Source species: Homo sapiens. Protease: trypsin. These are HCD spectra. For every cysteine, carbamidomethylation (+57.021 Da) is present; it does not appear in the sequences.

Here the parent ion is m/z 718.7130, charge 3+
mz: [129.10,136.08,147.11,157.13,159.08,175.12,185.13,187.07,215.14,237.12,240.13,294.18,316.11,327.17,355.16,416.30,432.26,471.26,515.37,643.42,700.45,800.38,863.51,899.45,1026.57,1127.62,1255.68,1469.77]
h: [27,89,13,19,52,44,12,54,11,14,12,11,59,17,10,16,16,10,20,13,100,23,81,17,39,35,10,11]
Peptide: DAEIQKDVQTYYGQVLKR (prob. 0.99)
Modified residues: none | Molecular formula: C95H152N26O31 | Calculated monoisotopic mass: 2153.1117 Da | Share of listed intensity explained: 83% | Bond coverage: 13 of 17 | Species: Homo sapiens | Neutral mass: 2153.117 Da | Residues whose order the peaks leave open: D1-A2, I4-K6, L16-K17
Interpreted peaks: immonium Y 136.08 | a_2 159.08 | y_1 175.12 | b_2 187.07 | b_3 316.11 | y_3 416.30 | y_7++ 432.26 | int QKDV 471.26 | y_4 515.37 | y_5 643.42 | y_6 700.45 | b_7 800.38 | y_7 863.51 | b_8 899.45 | y_8 1026.57 | y_9 1127.62 | y_10 1255.68 | y_12 1469.77